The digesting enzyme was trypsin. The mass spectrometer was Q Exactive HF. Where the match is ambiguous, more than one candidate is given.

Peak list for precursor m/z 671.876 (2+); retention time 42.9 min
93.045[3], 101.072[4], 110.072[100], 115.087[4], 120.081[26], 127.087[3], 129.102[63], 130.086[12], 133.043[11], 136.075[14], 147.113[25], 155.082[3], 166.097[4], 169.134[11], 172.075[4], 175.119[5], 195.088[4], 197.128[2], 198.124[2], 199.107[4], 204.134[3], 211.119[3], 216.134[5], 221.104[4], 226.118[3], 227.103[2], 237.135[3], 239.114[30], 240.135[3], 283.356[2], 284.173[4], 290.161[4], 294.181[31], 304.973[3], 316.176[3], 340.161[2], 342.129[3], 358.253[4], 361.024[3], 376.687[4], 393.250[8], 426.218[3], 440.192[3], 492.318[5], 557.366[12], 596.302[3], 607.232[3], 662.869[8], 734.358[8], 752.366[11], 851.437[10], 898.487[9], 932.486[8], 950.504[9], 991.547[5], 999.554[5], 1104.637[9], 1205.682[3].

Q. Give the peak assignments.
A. 147.113 (y1 +K) | 294.181 (y2 +F) | 393.250 (y3 +V) | 492.318 (y4 +V) | 991.547 (y9) | 1104.637 (y10 +L) | 1205.682 (y11 +T) | 239.114 (b2 +HT) | 752.366 (b7) | 376.687 (b7^2) | 851.437 (b8 +V) | 426.218 (b8^2) | 950.504 (b9 +V) | 129.102 (y1-H2O) | 130.086 (y1-NH3) | 221.104 (b2-H2O) | 734.358 (b7-H2O) | 932.486 (b9-H2O) | 211.119 (a2) | 662.869 (p-H2O^2) | 101.072 (imm Q) | 110.072 (imm H) | 120.081 (imm F)

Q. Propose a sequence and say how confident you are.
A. HTLTGNQVVVFK
Match confidence: 99%

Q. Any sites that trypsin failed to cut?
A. No missed sites.

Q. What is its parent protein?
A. C1q domain-containing protein (DPMN_192645, A0A9D4B8K0), residues 147 to 158.